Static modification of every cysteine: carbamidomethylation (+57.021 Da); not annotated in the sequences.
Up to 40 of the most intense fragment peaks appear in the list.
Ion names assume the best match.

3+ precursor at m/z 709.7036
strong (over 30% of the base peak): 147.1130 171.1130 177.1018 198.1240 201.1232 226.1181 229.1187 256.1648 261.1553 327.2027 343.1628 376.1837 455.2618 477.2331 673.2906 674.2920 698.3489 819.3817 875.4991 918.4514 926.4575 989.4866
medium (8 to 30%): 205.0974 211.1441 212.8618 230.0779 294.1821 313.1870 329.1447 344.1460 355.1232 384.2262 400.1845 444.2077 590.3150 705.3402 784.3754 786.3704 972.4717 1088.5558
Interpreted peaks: 147.1130 is y1, 171.1130 is internal VA, 201.1232 is internal DL-CO, 229.1187 is internal DL, 230.0779 is internal ND, 256.1648 is b3, 261.1553 is y2, 313.1870 is internal LAQ, 327.2027 is b4, 329.1447 is internal VND, 343.1628 is internal NDL, 344.1460 is internal DLD, 376.1837 is y3, 384.2262 is internal ALAQ, 400.1845 is internal AVND, 444.2077 is internal NDLT, 455.2618 is b5, 477.2331 is y4, 590.3150 is y5, 698.3489 is b8, 705.3402 is y6, 819.3817 is y7, 918.4514 is y8, 926.4575 is b10, 972.4717 is y9-NH3, 989.4866 is y9, 1088.5558 is y10
First choice: AALAQGADLDIVAVNDLTDNK - confident, 99%
Modified residues: none
Calculated mass: 2126.0855 Da
Error: +1.6 ppm
Matched intensity: 69%
Bonds covered: 15 of 20
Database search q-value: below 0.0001
Measured neutral mass: 2126.089 Da
Residues whose order the peaks leave open: A1-L3, G6-D8, L9-D10

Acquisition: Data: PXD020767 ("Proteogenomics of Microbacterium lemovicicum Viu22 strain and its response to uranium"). Sample from Microbacterium sp. LEw-1055. Sample details: strain: Viu22. The digesting enzyme was trypsin. The measurements were made on Q Exactive HF.